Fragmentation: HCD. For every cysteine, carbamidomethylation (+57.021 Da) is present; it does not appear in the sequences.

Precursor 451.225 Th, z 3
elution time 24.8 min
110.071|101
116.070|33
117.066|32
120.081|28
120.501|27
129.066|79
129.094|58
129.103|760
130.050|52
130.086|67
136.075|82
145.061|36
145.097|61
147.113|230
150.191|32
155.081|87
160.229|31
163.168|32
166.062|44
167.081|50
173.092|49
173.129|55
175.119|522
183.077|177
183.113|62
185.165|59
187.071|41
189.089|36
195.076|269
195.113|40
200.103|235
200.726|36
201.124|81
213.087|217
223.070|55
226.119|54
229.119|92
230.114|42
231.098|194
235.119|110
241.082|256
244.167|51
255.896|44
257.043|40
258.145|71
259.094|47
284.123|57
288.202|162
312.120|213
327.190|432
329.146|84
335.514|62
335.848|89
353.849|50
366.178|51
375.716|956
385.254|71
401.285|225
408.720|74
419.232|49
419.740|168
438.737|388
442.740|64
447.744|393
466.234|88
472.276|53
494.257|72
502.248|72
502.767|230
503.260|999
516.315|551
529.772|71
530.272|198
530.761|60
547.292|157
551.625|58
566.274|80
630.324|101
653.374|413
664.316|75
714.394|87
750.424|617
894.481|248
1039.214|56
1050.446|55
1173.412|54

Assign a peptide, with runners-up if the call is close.
EEAQGSPHDIIR, 0.99

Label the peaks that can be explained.
mz,ion
110.071,imm(H)
117.066,int. GS-CO
145.061,int. GS
175.119,y1
200.103,int. AQ
201.124,int. DI-CO
229.119,int. DI
231.098,a2
235.119,int. PH
241.082,b2-H2O
259.094,b2
288.202,y2
312.120,b3-H2O
327.190,y5++
329.146,int. EAQ
366.178,int. HDI
375.716,y6++
401.285,y3
419.232,y7++
438.737,y8-H2O++
447.744,y8++
502.767,y9-H2O++
503.260,y9-NH3++
516.315,y4
547.292,y10++
653.374,y5
750.424,y6
894.481,y8

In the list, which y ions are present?
y1, y2, y3, y4, y5, y6, y7, y8 and y10.

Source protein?
Methyltransferase-like protein 22 (METTL22, Q9BUU2), residues 159 to 170.

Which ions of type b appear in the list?
b2.

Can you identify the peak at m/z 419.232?
That peak, m/z 419.232, is y7++: the last 7 residues (SPHDIIR), charge 2+.